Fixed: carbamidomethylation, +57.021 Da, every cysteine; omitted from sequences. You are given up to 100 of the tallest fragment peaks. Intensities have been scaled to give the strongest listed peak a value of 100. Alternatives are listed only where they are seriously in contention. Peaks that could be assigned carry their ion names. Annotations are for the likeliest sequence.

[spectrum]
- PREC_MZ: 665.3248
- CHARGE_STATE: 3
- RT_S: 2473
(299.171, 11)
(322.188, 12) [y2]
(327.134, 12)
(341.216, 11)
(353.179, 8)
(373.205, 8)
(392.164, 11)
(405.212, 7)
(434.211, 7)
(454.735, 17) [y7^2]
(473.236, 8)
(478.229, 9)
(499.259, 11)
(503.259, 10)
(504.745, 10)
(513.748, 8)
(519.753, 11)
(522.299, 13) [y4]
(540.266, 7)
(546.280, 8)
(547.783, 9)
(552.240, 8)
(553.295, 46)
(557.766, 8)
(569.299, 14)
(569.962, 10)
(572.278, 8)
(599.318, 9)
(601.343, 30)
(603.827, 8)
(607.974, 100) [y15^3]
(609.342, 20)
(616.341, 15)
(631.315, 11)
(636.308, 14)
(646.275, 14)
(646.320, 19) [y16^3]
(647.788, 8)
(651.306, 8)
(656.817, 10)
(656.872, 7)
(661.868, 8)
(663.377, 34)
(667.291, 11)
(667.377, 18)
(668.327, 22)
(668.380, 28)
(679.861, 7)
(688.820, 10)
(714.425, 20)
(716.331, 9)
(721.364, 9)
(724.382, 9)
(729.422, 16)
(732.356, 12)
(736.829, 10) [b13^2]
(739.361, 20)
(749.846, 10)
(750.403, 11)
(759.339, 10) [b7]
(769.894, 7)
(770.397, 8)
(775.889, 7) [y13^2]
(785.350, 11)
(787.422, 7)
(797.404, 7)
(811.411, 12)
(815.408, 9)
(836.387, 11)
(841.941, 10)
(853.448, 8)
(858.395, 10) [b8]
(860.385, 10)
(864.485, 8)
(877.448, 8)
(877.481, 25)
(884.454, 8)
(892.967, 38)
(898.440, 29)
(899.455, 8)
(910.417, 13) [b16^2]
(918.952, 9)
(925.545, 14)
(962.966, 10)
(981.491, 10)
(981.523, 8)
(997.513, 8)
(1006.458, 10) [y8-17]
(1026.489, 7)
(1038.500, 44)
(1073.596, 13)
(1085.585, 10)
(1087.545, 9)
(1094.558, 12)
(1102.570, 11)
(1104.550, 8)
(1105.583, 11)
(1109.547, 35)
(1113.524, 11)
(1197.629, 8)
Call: GDDRDSLVIDRDDTVFR - very likely
Modifications: none
Chemical formula: C82H132N26O32
Precursor mass error: +1.2 ppm
Matched intensity: 16%
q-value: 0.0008
Residues the ladder does not order: D3-R4, D5-L7, I9-D10, R11-D13, T14-V15

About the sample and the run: organism=Arabidopsis thaliana. Conditions of this sample: extract: IgG bead affinity purification, in-gel tryptic digest. The peptides result from digestion with trypsin. Instrument for these spectra: maXis.